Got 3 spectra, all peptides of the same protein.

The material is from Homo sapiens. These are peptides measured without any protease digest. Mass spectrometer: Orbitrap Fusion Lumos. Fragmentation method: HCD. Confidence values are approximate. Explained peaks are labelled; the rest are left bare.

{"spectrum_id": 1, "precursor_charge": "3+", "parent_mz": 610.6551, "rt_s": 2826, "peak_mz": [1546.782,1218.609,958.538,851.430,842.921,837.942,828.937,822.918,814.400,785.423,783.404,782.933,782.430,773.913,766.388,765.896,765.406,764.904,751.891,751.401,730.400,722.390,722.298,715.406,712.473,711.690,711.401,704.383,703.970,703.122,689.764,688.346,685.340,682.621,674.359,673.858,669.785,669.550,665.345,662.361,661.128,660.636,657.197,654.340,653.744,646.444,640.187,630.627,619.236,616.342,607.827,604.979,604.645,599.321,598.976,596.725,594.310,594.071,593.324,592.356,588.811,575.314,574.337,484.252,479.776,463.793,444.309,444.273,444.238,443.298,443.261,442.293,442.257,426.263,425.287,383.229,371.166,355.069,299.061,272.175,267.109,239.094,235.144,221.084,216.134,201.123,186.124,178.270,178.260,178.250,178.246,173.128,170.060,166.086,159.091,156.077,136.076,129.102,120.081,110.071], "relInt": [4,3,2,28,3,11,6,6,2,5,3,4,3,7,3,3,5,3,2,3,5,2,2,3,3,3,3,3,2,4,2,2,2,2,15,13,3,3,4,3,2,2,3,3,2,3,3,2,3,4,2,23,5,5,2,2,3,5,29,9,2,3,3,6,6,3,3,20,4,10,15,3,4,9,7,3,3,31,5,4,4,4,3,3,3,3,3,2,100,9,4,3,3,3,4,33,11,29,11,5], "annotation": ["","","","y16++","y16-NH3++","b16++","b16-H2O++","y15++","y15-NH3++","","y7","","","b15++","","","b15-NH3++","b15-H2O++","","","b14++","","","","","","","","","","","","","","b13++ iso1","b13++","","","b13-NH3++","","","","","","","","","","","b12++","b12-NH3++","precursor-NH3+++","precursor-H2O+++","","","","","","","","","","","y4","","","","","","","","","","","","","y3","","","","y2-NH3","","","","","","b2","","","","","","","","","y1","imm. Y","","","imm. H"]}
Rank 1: KGGSYLGREVALDLSQH [99%]

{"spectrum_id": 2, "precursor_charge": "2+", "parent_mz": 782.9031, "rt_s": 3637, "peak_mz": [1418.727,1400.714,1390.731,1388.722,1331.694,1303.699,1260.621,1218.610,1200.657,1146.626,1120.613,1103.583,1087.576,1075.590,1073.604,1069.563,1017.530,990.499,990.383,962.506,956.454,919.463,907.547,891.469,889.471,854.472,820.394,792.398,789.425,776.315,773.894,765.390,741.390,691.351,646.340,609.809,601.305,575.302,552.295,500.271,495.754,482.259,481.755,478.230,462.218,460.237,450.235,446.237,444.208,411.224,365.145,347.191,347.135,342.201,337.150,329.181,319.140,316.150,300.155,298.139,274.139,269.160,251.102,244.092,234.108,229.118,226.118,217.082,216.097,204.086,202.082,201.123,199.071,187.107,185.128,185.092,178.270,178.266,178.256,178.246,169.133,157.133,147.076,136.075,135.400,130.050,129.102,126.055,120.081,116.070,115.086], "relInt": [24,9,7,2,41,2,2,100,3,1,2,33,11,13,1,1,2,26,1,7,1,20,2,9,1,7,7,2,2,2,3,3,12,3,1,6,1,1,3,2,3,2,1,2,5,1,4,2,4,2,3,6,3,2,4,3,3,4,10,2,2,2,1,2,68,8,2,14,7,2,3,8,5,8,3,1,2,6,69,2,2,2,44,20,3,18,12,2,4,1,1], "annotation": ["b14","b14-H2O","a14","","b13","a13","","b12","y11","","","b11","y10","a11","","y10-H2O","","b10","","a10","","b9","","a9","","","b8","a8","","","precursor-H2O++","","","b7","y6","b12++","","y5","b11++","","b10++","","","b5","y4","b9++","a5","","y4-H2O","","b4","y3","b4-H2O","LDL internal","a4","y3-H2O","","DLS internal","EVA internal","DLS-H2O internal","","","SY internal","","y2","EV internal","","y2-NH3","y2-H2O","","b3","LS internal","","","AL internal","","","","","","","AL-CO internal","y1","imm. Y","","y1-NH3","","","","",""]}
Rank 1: GGSYLGREVALDLSQ [99%]

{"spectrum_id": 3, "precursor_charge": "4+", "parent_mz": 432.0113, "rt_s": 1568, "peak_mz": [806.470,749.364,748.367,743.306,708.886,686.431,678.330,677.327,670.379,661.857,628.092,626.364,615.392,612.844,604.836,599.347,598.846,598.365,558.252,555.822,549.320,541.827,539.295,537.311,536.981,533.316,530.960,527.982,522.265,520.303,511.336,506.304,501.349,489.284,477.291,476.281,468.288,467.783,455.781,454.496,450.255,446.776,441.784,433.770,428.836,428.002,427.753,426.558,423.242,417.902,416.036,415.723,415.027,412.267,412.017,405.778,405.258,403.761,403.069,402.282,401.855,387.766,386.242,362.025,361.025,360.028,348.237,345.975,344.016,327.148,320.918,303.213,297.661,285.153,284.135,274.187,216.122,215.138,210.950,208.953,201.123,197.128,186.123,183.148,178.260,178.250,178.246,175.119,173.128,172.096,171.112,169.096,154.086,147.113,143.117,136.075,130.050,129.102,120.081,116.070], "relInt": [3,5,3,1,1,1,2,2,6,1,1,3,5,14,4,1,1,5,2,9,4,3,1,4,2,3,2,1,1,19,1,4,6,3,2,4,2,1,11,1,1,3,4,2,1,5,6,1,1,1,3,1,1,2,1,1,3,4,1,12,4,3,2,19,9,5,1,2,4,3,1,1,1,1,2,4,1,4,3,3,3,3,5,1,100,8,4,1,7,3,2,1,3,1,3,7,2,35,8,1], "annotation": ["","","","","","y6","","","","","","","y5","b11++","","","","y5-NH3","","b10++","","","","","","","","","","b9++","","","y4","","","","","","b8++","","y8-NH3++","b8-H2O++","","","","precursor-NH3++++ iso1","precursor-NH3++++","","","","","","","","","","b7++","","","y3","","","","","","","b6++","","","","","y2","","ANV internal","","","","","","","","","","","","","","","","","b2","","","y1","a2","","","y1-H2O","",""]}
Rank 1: AVRRVLNTEANVVRK [99%]

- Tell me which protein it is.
  Sulfhydryl oxidase 1 (QSOX1, O00391).

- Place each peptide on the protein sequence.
  KGGSYLGREVALDLSQH (194-210), GGSYLGREVALDLSQ (195-209), AVRRVLNTEANVVRK (214-228).

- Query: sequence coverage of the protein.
  Coverage: 32 of 747 residues, 4%.